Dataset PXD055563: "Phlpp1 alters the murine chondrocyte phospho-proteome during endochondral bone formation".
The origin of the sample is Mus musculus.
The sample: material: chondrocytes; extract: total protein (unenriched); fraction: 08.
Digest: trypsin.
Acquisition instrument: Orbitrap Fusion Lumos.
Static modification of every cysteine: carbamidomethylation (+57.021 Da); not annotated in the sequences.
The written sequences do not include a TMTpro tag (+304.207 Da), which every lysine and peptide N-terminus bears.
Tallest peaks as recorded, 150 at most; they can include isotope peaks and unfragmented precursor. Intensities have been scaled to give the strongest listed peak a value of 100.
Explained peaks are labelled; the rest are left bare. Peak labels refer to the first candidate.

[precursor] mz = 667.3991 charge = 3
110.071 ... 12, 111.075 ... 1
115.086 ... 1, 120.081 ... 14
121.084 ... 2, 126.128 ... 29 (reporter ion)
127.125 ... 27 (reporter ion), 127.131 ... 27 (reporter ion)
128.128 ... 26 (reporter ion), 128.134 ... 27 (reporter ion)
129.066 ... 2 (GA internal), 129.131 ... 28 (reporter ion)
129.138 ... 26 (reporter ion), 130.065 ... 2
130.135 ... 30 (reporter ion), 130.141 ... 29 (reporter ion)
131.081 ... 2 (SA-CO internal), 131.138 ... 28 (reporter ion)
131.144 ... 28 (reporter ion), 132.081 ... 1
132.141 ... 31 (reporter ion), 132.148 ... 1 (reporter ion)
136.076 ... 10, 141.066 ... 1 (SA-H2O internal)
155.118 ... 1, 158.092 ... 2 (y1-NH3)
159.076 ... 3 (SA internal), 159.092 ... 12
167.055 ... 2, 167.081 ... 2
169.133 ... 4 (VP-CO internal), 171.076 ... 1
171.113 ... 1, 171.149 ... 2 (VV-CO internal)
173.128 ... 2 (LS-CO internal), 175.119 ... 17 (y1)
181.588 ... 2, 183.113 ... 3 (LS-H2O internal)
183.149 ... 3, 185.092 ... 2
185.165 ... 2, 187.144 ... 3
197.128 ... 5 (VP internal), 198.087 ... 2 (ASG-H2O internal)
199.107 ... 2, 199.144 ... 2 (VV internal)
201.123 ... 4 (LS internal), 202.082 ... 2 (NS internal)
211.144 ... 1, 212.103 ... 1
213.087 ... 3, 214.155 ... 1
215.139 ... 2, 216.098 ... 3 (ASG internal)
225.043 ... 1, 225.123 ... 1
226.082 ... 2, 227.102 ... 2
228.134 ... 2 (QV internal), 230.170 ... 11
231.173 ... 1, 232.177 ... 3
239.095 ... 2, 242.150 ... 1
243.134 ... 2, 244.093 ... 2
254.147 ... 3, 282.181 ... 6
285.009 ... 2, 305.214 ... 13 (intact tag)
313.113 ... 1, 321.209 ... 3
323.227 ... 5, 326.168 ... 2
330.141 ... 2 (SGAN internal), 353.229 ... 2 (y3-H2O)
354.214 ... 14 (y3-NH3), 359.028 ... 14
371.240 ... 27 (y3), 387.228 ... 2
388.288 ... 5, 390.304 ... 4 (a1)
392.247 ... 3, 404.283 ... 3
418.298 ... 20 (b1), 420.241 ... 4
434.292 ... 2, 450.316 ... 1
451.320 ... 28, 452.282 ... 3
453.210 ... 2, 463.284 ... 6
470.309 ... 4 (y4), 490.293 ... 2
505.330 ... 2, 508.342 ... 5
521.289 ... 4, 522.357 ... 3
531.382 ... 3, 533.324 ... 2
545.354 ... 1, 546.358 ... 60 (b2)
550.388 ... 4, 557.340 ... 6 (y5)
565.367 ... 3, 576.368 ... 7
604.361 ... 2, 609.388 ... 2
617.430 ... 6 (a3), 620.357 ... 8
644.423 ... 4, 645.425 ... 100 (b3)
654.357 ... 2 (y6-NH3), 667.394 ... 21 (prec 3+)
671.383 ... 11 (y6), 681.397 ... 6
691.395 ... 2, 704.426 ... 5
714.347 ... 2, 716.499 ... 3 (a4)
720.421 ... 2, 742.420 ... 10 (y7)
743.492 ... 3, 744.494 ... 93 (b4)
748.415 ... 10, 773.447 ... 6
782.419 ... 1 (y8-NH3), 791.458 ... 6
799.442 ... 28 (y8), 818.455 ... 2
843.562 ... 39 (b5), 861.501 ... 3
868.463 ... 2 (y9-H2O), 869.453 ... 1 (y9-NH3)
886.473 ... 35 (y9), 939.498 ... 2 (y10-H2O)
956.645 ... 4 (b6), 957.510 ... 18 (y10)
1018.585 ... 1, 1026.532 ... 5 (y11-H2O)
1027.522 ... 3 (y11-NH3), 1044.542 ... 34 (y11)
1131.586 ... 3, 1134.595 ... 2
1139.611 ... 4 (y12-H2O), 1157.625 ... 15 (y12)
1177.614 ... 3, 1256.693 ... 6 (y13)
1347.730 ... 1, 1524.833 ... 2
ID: IQVVVLSASGANSVPVR
Conf.: 0.99
Mods: only the fixed ones
Monoisotopic mass: 1999.1751 Da
Error: +0.2 ppm
Cleavages seen: 15 of 16
Protein: Basement membrane-specific heparan sulfate proteoglycan core protein (Hspg2, E9PZ16)
Position in protein: 2037-2053
Neutral mass: 1999.175 Da
Order taken from the database: P15-V16